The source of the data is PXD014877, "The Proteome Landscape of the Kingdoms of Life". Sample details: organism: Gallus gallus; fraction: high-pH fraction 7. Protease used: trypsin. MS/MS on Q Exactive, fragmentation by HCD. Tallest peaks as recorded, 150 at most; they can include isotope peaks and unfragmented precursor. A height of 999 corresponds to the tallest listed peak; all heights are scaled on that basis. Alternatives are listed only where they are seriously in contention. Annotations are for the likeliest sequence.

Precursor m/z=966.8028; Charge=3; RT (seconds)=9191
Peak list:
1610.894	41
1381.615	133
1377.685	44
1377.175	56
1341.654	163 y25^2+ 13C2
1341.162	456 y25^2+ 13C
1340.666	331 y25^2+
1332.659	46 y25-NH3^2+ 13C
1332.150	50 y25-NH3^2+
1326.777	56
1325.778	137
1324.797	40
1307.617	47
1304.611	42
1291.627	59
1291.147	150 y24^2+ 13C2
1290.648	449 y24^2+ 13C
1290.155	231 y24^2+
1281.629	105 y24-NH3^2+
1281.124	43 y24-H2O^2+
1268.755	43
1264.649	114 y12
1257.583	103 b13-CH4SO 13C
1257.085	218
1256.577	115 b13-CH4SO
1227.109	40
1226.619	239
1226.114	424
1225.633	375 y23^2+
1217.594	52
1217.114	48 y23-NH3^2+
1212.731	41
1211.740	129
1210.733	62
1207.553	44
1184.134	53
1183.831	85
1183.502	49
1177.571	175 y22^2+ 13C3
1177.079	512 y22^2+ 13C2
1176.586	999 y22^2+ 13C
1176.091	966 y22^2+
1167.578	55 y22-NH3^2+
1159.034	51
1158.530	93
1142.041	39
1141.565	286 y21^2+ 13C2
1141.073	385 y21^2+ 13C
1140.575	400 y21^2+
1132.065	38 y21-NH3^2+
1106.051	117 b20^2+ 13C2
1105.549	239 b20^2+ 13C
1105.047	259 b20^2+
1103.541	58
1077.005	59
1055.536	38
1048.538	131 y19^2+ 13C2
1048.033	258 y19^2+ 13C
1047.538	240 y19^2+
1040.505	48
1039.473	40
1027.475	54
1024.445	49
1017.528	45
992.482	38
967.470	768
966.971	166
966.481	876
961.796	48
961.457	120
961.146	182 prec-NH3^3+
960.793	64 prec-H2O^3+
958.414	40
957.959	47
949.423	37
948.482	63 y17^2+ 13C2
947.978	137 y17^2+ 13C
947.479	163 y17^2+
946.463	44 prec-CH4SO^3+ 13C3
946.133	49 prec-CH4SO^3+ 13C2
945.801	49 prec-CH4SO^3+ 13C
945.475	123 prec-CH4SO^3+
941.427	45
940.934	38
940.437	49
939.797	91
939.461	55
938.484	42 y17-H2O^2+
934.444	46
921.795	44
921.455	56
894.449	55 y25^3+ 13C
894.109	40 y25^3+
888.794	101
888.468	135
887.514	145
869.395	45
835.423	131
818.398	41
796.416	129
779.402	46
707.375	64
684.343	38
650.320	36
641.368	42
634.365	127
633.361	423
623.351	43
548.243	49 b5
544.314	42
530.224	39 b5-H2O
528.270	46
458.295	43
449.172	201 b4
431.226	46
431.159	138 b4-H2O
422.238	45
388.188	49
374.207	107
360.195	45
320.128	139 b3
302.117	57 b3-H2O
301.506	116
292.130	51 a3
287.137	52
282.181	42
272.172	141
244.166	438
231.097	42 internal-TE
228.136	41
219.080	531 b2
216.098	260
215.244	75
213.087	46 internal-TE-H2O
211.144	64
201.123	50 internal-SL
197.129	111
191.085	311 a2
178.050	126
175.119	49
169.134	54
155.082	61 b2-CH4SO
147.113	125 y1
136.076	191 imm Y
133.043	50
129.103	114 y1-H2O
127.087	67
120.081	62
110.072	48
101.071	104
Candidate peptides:
  M(+15.99)ATEVAADSLGEEWKGYVVRISGGNDK - 0.90
Mods: oxidation on M1; Molecular formula: C124H196N34O44S; Bond coverage: 10 of 26; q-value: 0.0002; Measured neutral mass: 2897.387 Da